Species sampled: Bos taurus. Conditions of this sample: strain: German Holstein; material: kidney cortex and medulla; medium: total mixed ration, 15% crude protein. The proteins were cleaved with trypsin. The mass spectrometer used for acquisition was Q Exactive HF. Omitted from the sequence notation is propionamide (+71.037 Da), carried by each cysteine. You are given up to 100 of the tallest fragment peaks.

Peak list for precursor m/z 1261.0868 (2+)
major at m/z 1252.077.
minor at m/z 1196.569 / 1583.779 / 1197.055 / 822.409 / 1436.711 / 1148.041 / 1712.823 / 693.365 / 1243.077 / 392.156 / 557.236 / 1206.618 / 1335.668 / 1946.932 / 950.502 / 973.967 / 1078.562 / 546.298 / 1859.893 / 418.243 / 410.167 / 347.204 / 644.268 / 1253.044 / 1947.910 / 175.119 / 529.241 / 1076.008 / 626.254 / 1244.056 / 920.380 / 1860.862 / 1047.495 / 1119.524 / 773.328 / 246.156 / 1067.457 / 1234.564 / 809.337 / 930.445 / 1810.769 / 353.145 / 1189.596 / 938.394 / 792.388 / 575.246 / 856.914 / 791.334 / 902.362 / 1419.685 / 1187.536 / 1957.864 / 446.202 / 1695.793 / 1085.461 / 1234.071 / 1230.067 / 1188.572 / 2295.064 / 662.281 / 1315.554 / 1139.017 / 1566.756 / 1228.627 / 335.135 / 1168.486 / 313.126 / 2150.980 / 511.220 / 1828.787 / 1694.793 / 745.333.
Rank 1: EPGSGFSFEFTEQQKEFQATAR - 0.99
Mods: none
Molecular formula: C112H161N29O38
Error: +1.3 ppm
Matched intensity: 82%
Bonds covered: 21 of 21
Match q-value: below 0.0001
Protein match: Medium-chain specific acyl-CoA dehydrogenase, mitochondrial (ACADM, Q3SZB4)
Location: 32-53
Taxon: Bos taurus
Order taken from the database: none
Assigned peaks: y1 = 175.119, y2 = 246.156, y3 = 347.204, y4 = 418.243, y5 = 546.298, y6 = 693.365, y7 = 822.409, y8 = 950.502, y9 = 1078.562, y10 = 1206.618, y11 = 1335.668, y12 = 1436.711, y13 = 1583.779, y13++ = 792.388, y14 = 1712.823, y14++ = 856.914, y15 = 1859.893, y15++ = 930.445, y16 = 1946.932, y16++ = 973.967, y17++ = 1047.495, y18 = 2150.980, y18++ = 1076.008, y19++ = 1119.524, y20 = 2295.064, y20++ = 1148.041, y21++ = 1196.569, b6 = 575.246, b7 = 662.281, b8 = 809.337, b9 = 938.394, b10 = 1085.461, b12 = 1315.554, b16 = 1828.787, y10-NH3 = 1189.596, y12-NH3 = 1419.685, y13-NH3 = 1566.756, y14-H2O = 1694.793, y14-NH3 = 1695.793, y20-H2O++ = 1139.017, b4-H2O = 353.145, b5-H2O = 410.167, b6-H2O = 557.236, b7-H2O = 644.268, b8-H2O = 791.334, b9-H2O = 920.380, b10-H2O = 1067.457, b11-H2O = 1168.486, b16-H2O = 1810.769, b17-H2O = 1957.864, prec-H2O++ = 1252.077, PGSGF internal = 446.202, FSFE internal = 511.220